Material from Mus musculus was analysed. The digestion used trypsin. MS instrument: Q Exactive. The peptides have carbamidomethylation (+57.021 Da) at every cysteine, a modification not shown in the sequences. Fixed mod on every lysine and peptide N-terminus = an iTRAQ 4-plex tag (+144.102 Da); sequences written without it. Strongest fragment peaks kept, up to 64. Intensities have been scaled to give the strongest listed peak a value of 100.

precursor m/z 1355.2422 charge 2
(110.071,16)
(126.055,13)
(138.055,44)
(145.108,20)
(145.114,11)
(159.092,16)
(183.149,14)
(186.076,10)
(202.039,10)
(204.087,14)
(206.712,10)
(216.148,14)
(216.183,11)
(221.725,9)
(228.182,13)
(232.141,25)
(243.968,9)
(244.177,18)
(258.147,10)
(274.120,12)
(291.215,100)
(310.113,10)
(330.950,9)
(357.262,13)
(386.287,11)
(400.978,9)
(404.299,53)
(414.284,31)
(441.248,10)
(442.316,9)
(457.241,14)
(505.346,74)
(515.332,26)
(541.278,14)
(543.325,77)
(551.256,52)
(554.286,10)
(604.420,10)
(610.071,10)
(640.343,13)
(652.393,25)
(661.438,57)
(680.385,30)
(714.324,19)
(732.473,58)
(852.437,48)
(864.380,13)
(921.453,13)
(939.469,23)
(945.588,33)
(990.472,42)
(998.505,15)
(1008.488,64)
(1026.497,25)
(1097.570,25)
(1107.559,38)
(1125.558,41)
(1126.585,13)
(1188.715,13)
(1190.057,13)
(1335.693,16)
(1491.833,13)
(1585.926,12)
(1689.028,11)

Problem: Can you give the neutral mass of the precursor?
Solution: Applying (m/z − 1.00728) × 2 yields 2708.470 Da.

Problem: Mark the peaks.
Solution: 291.215 is y_1 +K, 404.299 is y_2 +L, 505.346 is y_3 +T, 604.420 is y_4 +V, 661.438 is y_5 +G, 732.473 is y_6 +A, 945.588 is y_8 +NV, 1188.715 is y_11 +SGV, 244.177 is b_1 +V, 357.262 is b_2 +L, 414.284 is b_3 +G, 543.325 is b_4 +E, 680.385 is b_5 +H, 852.437 is b_7 +GD, 939.469 is b_8 +S, 1026.497 is b_9 +S, 1125.558 is b_10 +V, 1335.693 is b_12 +PI, 921.453 is b_8-H2O, 1008.488 is b_9-H2O, 1107.559 is b_10-H2O, 216.183 is a_1, 386.287 is a_3, 515.332 is a_4, 652.393 is a_5, 998.505 is a_9, 1097.570 is a_10, 258.147 is internal-GVT, 274.120 is internal-WS, 310.113 is internal-HGD, 541.278 is internal-PIWSG, 640.343 is internal-PIWSGV, 110.071 is imm H, 159.092 is imm W, 145.108 is intact tag

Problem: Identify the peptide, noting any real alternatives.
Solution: VLGEHGDSSVPIWSGVNVAGVTLK (0.99)

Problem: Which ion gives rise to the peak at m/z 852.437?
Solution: The ion b_7 gives the peak at m/z 852.437; it corresponds to the first 7 residues (VLGEHGD), charge 1+.

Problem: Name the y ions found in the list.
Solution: y1, y2, y3, y4, y5, y6, y8 and y11.

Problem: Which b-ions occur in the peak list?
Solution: b1, b2, b3, b4, b5, b7, b8, b9, b10 and b12.